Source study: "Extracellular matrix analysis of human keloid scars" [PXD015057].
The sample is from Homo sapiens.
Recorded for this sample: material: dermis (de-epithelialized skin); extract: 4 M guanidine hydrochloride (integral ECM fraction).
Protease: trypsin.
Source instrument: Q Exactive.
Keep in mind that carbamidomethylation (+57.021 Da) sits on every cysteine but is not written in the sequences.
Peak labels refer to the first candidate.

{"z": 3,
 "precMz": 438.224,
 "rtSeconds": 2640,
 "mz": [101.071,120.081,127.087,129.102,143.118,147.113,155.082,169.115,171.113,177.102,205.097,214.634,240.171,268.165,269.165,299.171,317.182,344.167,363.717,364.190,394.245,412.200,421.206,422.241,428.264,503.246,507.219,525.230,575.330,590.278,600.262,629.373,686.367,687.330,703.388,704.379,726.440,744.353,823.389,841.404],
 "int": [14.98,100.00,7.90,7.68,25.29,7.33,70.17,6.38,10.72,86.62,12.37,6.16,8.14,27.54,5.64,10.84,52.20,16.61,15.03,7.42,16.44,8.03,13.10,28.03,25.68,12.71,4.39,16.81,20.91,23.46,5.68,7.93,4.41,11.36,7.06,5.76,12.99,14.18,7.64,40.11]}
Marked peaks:
y1 +K 147.113
y3 +P[+15.9949]G 317.182
y5 +GE 503.246
y6 +S 590.278
y7 +P 687.330
y7^2 344.167
y8 +G 744.353
y9 +P 841.404
y9^2 421.206
b2 +GF 205.097
y1-18 129.102
y3-18 299.171
y9-18 823.389
y9-18^2 412.200
a2 177.102
internal PG-28 127.087
internal GL-28 143.118
internal PG 155.082
internal GL 171.113
internal PGL 268.165
internal PGLPG 422.241
internal PGPSGE 525.230
imm. F 120.081
Proposed peptide: GFPGLPGPSGEP[+15.9949]GK
Est. probability: 75%